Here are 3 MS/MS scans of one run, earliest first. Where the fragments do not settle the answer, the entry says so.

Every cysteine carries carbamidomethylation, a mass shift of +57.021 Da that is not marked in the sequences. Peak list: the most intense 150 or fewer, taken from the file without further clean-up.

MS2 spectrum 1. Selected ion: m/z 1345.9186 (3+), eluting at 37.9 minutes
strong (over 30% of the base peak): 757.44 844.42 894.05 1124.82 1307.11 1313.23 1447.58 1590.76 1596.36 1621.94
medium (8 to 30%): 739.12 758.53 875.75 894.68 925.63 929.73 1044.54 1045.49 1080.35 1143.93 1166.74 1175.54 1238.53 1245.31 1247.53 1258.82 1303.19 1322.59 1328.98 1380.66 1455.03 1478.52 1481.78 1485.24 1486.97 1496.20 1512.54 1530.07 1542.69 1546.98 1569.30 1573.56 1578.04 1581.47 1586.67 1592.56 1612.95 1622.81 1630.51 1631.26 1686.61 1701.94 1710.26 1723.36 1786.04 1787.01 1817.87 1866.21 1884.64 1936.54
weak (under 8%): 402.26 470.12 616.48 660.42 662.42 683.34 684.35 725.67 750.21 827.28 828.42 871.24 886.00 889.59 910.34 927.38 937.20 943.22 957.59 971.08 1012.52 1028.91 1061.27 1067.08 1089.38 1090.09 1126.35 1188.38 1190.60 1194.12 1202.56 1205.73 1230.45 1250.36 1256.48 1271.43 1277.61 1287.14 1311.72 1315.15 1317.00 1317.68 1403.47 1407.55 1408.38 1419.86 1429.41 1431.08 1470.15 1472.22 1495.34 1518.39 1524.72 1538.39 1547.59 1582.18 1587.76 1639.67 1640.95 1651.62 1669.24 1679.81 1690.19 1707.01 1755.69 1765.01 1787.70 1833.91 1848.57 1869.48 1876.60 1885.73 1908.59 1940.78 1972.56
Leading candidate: AETVSQSQKS(ph)PVSNYSECDAPGNSNSSVSISPPAESEK via the M+1 peak
Confidence: tentative
Next best: AETVSQS(ph)QKSPVSNYSECDAPGNSNSSVSISPPAESEK via the M+1 peak [speculative]
The doubt is over which residue is modified.
Protein: MKIAA3013 protein (Scaf11, Q6ZPE9)
Residues: 354-391
Measured neutral mass: 4034.734 Da (M+1 peak)
Fragment matches for the first candidate: 660.42 = y6; 757.44 = y7 +P; 844.42 = y8 +S; 957.59 = y9 +I; 1044.54 = y10 +S; 1317.68 = y13 +SSV; 894.05 = y18^2+; 929.73 = y19^2+ +A; 1067.08 = y21^2+ +CD; 1256.48 = y24^2+ +YSE; 1455.03 = y28^2+; 1710.26 = y32^2+; 1817.87 = y34^2+ +SQ; 1245.31 = y35^3+ +V; 1126.35 = b10; 1322.59 = b12 +PV; 1686.61 = b15 +SNY; 1089.38 = b19^2+; 1496.20 = b28^2+; 1596.36 = b30^2+ +SI; 1247.53 = y24-18^2+; 1311.72 = b13-98; 1080.35 = b19-18^2+; 1447.58 = b28-98^2+; 1590.76 = b31-98^2+; 1723.36 = b34-98^2+; 1787.70 = b35-98^2+; 1124.82 = b20^2+ or b21-98^2+; 1313.23 = parent-98^3+; 758.53 = y7 13C

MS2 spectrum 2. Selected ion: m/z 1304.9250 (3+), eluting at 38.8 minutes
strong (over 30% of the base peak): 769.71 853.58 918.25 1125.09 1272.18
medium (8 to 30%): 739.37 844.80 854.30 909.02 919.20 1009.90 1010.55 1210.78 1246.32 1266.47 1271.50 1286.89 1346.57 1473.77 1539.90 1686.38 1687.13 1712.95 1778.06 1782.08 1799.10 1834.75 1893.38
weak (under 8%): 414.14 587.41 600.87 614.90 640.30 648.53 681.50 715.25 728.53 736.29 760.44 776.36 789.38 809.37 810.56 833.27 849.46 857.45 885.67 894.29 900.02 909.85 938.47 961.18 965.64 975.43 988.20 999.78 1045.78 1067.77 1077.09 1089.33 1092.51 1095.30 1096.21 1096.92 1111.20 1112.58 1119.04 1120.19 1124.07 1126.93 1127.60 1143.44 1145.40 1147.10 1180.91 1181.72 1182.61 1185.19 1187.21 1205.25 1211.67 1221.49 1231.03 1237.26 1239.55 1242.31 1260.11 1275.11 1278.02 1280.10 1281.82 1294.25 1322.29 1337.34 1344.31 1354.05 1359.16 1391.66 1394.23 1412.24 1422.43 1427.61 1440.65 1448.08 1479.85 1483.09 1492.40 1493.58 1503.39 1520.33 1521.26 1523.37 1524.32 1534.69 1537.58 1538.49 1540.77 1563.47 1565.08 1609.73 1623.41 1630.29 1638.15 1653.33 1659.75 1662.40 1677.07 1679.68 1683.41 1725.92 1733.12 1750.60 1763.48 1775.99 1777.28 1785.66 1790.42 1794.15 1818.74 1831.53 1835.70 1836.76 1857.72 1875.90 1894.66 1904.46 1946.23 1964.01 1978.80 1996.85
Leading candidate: GEGES(ph)PPVNGTDEAAGATGDAIEPAPPSQ(deam)EAEAKGEVAPK via the M+1 peak
Confidence: tentative
Next best: GEGES(ph)PPVNGTDEAAGATGDAIEPAPPSQEAEAKGEVAPK via the M+2 peak [speculative]; GEGES(ph)PPVN(deam)GTDEAAGATGDAIEPAPPSQEAEAKGEVAPK via the M+1 peak [speculative]
A deamidated peptide is hard to tell from a heavier isotope of the unmodified one.
Protein: MARCKS-related protein (Marcksl1, P28667)
Residues: 44-83
Measured neutral mass: 3911.753 Da (M+1 peak)
Fragment matches for the first candidate: 414.14 = y4; 728.53 = y7 +KGE; 769.71 = y15^2+; 1609.73 = y16 +A; 854.30 = y17^2+ +P; 918.25 = y18^2+ +E; 1010.55 = y20^2+ +AI; 1147.10 = y23^2+ +TGD; 1182.61 = y24^2+ +A; 1246.32 = y26^2+ +AG; 1346.57 = y28^2+ +EA; 1125.09 = y35^3+; 833.27 = b8; 1799.10 = b37^2+; 1679.68 = b19-98; 1978.80 = b22-98; 1834.75 = b38^2+ or y37^2+; 1272.18 = parent-98^3+

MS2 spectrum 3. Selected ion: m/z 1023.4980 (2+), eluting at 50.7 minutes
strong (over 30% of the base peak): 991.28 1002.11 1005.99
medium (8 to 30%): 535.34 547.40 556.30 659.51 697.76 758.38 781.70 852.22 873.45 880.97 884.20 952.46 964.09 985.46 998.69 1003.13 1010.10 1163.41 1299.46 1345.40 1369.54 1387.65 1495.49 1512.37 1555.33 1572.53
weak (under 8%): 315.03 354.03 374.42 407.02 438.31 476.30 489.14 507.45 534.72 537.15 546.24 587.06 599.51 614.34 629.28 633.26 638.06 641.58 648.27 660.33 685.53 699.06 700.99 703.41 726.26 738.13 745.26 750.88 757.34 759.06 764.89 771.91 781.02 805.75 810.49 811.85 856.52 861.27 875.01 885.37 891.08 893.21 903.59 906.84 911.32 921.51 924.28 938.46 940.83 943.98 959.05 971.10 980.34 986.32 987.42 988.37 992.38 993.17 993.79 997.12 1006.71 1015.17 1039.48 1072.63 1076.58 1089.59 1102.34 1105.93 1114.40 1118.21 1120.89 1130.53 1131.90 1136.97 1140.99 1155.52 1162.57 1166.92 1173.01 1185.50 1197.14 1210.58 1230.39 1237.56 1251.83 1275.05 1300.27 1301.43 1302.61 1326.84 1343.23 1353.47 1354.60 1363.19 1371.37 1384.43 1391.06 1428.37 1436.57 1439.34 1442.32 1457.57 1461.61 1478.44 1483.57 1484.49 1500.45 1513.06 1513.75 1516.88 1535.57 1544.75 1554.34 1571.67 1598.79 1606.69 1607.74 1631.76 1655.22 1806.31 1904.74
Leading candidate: (carb)-VCIDSEHSSDTLLATLNK
Confidence: tentative
Measured neutral mass: 2044.981 Da
Fragment matches: 546.24 = y5; 659.51 = y6 +L; 873.45 = y8 +TL; 1162.57 = y11 +SSD; 1299.46 = y12 +H; 758.38 = y14^2+ +SE; 952.46 = y17^2+ +CID; 884.20 = b7; 1387.65 = b12; 1500.45 = b13 +L; 1571.67 = b14 +A; 1369.54 = b12-18; 660.33 = y6 13C; 885.37 = b7 13C; 1300.27 = y12 13C

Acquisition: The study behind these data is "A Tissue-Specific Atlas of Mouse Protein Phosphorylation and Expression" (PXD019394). Sample: Mus musculus. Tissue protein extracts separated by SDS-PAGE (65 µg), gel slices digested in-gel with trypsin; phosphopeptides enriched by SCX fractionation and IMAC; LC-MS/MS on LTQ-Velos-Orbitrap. The sample: run type: fraction series; material: testis; extract: phosphopeptides, SCX-IMAC enrichment; fraction: 6. Digestion was done with trypsin. The spectra were recorded with CID fragmentation. Fragment masses are of low resolution, good to about 0.5 m/z.